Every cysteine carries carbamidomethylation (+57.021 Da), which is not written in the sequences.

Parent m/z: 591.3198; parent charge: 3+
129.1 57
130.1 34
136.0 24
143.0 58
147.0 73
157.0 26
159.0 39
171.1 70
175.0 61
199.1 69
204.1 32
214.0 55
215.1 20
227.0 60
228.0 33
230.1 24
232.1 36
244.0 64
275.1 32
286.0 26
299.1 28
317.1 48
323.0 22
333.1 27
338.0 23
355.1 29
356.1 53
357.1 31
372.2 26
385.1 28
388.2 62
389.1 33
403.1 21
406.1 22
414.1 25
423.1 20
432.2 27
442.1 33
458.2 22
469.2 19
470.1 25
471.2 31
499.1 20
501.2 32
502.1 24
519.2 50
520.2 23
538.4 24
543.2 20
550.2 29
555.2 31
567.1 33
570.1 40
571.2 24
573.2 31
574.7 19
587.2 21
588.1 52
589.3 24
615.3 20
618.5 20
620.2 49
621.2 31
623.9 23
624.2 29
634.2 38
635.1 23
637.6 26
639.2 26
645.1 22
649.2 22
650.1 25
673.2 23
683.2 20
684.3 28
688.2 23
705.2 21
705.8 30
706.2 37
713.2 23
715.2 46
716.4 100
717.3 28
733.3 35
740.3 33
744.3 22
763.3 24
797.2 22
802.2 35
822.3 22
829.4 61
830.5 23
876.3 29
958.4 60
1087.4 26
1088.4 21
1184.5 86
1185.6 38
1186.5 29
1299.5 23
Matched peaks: 147.0: y1+ | 275.1: y2+ | 388.2: y3+ | 501.2: y4+ | 615.3: y5+ | 716.4: y6+ | 829.4: y7+ | 958.4: y8+ | 1087.4: y9+ | 1184.5: y10+ | 1299.5: y11+ | 175.0: b2+ | 232.1: b3+ | 588.1: b6+ | 157.0: b2-H2O+ | 214.0: b3-H2O+ | 740.3: b14-H2O++ | 204.1: a3+ | 570.1: b6-H2O+ or b11-H2O++ | 589.3: b6+ M+1 | 717.3: y6+ M+1 | 830.5: y7+ M+1 | 1088.4: y9+ M+1 | 1185.6: y10+ M+1
Peptide matches:
1) SSGIQDPEEITNILKK (prob. 0.99)
Mass error: +0.7 ppm | Protein: Peptidase S8 and S53, subtilisin, kexin, sedolisin (Tery_2196, Q112Z9) | Residues: 367-382 | Protein's organism: Trichodesmium erythraeum | Precursor neutral mass: 1770.938 Da

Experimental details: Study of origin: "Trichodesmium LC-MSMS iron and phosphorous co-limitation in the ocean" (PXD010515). Species: Trichodesmium erythraeum IMS101. Protein cleavage by trypsin. Measurements were performed with Orbitrap Fusion as the instrument. Fragments were measured at unit resolution, so match them within 0.5 m/z.